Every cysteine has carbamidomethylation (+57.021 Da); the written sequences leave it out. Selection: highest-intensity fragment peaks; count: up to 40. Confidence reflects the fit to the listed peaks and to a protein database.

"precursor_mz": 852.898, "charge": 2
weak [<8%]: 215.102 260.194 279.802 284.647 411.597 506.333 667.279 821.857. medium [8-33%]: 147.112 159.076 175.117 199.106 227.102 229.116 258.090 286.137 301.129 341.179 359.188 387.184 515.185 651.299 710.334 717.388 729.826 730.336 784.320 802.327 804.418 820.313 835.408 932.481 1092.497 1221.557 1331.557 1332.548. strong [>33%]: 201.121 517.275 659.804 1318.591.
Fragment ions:
147.112 → y1
159.076 → internal GT
199.106 → internal TP
201.121 → a2
227.102 → internal PE
229.116 → b2
258.090 → internal PC
260.194 → y2
286.137 → b3
359.188 → a4
387.184 → b4
515.185 → internal PECQ
517.275 → y4
651.299 → y11-NH3^2+
659.804 → y11^2+
710.334 → y12^2+
717.388 → y6
729.826 → y13-H2O^2+
804.418 → y7
932.481 → y8
1092.497 → y9
1221.557 → y10
1318.591 → y11
Best candidate: DLGTPECQSSLPCLK
Match probability: 0.99
Formula: C70H117N19O26S2
Intensity explained: 76%
Bonds covered: 11 of 14
Source protein: 1-phosphatidylinositol 4,5-bisphosphate phosphodiesterase epsilon-1 (PLCE1, Q9P212)
Protein positions: 562-576
Species: Homo sapiens
Measured neutral mass: 1703.781 Da

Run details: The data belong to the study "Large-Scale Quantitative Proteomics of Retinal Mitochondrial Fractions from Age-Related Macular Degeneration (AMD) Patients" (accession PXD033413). Species: Homo sapiens. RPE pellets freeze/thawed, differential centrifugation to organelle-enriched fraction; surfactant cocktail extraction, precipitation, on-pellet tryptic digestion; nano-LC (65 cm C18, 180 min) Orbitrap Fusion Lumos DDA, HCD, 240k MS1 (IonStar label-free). Sample conditions: material: retinal pigment epithelium, organelle-enriched fraction; clinical group: no AMD (Minnesota Grading System stage 1). Digestion was done with trypsin. Instrument = Orbitrap Fusion Lumos.